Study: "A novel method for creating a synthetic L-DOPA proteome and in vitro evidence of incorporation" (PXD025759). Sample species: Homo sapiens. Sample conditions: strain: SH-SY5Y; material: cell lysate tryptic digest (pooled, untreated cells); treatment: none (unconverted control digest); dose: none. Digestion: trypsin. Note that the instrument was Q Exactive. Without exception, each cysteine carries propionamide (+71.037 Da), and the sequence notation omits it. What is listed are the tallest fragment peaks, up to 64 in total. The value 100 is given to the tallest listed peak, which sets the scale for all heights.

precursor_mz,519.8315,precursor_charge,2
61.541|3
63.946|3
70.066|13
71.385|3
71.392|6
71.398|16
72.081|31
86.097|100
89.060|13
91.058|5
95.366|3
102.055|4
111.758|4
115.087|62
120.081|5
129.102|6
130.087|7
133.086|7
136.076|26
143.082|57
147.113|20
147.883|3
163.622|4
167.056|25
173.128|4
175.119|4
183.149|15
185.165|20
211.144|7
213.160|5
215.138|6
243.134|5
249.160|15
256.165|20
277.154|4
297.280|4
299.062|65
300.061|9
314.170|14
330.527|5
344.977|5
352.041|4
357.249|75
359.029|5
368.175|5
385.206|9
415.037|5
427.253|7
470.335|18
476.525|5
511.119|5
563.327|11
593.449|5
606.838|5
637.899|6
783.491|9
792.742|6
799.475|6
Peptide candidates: {"[Carbamyl]-VLEALLPLK": 0.90}
Chemical formula: C49H87N11O13
Calculated mass: 1037.6485 Da
Precursor mass error: -0.0 ppm
Order taken from the database: A4-L5, P7-L8
Fragment ions:
mz,ion
70.07,Imm-P
72.08,Imm-V
86.10,Imm-L/I
102.06,Imm-E
115.09,a1
129.10,y1-H2O
130.09,y1-NH3
143.08,b1
147.11,y1
183.15,int. LP-CO
211.14,int. LP
215.14,int. LE-CO
243.13,int. LE
256.17,b2
314.17,int. LEA
357.25,y3
385.21,b3
427.25,int. LEAL
470.34,y4
783.49,y7